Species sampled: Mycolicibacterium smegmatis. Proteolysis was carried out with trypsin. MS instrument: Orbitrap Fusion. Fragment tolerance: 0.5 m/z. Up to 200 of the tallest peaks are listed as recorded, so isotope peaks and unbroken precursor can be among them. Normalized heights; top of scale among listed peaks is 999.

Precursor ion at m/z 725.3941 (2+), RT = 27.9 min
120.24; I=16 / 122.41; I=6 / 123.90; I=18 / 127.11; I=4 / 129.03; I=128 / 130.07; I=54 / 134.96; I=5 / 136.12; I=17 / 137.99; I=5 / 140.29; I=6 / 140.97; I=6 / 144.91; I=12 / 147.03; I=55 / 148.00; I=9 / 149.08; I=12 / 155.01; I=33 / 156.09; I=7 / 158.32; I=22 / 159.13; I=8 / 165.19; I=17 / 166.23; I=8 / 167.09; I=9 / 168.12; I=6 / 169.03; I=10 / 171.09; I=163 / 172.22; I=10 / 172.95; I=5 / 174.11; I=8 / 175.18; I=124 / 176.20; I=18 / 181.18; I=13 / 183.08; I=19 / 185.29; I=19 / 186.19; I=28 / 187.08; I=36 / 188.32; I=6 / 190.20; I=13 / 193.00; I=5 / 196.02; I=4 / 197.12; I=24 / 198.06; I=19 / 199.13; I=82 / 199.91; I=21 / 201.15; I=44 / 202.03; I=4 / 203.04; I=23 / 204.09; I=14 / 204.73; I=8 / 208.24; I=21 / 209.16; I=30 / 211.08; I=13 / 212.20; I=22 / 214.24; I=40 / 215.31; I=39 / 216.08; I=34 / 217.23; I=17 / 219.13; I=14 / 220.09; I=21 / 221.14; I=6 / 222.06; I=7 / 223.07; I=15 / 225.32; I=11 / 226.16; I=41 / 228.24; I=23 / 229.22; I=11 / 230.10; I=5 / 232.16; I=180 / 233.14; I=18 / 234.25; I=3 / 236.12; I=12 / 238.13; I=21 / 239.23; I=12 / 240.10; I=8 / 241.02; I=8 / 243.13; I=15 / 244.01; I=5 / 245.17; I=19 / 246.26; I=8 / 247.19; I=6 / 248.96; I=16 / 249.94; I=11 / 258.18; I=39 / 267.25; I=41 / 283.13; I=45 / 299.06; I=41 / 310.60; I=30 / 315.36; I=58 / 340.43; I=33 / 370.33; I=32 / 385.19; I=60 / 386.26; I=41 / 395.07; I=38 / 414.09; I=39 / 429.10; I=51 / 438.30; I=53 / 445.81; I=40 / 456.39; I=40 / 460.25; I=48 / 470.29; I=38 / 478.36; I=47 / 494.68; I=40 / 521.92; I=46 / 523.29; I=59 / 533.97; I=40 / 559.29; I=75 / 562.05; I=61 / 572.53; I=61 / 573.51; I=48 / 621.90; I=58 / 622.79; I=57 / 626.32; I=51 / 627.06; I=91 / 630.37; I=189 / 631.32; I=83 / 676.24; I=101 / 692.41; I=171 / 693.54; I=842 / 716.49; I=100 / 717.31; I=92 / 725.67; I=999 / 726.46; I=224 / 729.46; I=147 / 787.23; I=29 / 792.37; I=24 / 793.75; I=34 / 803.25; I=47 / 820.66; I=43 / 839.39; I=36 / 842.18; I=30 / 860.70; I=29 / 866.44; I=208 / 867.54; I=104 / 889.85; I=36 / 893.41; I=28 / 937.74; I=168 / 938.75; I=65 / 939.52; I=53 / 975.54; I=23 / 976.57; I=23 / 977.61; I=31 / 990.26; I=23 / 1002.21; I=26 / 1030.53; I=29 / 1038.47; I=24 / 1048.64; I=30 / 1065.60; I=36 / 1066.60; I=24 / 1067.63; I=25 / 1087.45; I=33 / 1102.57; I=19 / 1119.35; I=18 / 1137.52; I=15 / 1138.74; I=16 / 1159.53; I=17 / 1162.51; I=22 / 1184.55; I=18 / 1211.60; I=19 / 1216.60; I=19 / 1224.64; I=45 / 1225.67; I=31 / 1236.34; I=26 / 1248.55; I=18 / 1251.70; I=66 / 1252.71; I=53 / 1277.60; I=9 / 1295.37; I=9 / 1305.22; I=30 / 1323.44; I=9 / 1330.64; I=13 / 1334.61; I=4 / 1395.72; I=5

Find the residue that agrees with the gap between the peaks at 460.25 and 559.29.
The gap is 99.04, which matches valine (V), residue mass 99.07.

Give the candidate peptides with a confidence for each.
VVGEQAHVAVVEGR
Reliability: confident, 99%
Also possible: none close

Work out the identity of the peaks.
a2 171.09
y1 175.18
b2 199.13
a3 228.24
y2 232.16
b3-H2O 238.13
b4 385.19
y4 460.25
y5 559.29
y6 630.37
y6+i 631.32
y13²⁺ 676.24
parent-H2O²⁺ 716.49
y7 729.46
y8 866.44
y8+i 867.54
y10 1065.60
y10+i 1066.60
y12 1251.70
y12+i 1252.71

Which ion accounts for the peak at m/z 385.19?
m/z 385.19 represents b4, namely the first 4 residues (VVGE), charge 1+.

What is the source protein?
Uncharacterized protein (MSMEI_3709, I7FN85), residues 86 to 99; the same sequence is also encoded elsewhere (other genes: 1).